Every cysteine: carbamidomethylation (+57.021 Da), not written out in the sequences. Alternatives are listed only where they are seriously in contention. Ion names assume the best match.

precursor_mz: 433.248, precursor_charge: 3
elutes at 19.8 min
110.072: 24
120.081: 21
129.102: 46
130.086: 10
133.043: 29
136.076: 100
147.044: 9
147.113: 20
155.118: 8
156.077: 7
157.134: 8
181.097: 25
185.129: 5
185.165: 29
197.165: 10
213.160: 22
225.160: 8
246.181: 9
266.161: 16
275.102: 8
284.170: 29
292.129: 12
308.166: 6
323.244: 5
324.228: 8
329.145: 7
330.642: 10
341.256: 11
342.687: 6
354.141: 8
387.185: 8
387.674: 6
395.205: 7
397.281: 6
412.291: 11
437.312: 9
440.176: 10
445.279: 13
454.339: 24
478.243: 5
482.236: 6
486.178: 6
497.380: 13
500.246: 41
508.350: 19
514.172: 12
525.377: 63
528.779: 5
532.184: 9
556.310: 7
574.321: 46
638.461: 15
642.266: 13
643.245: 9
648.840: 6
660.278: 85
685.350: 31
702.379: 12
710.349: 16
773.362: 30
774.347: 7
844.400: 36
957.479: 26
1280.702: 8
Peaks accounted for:
m/z 147.113: y1
m/z 284.170: y2
m/z 500.246: y4
m/z 660.278: y5
m/z 330.642: y5++
m/z 773.362: y6
m/z 387.185: y6++
m/z 844.400: y7
m/z 957.479: y8
m/z 528.779: y9++
m/z 341.256: b3
m/z 454.339: b4
m/z 525.377: b5
m/z 638.461: b6
m/z 129.102: y1-H2O
m/z 130.086: y1-NH3
m/z 266.161: y2-H2O
m/z 395.205: y3-H2O
m/z 482.236: y4-H2O
m/z 642.266: y5-H2O
m/z 643.245: y5-NH3
m/z 225.160: b2-NH3
m/z 323.244: b3-H2O
m/z 324.228: b3-NH3
m/z 437.312: b4-NH3
m/z 508.350: b5-NH3
m/z 497.380: a5
m/z 157.134: IA-CO internal
m/z 185.129: IA internal
m/z 185.165: LV-CO internal
m/z 213.160: LV internal
m/z 354.141: SEH internal
m/z 397.281: LVIA internal
m/z 514.172: CSEH internal
m/z 110.072: H immonium
m/z 133.043: C(cam) immonium
Best candidate: KLVIALCSEHK (confident, 99%)
Mods: only the fixed ones
Elemental formula: C57H100N16O16S
Share of listed intensity explained: 63%
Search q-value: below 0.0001
Species: Sordaria macrospora

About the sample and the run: Source organism: Sordaria macrospora. Recorded for this sample: strain: R19027 (wild type); genotype: wild type; genome: PRJNA391581; material: mycelium; time: 7 days; medium: BMM liquid medium; method: trypsin digestion, pH 8. Digestion protease: trypsin.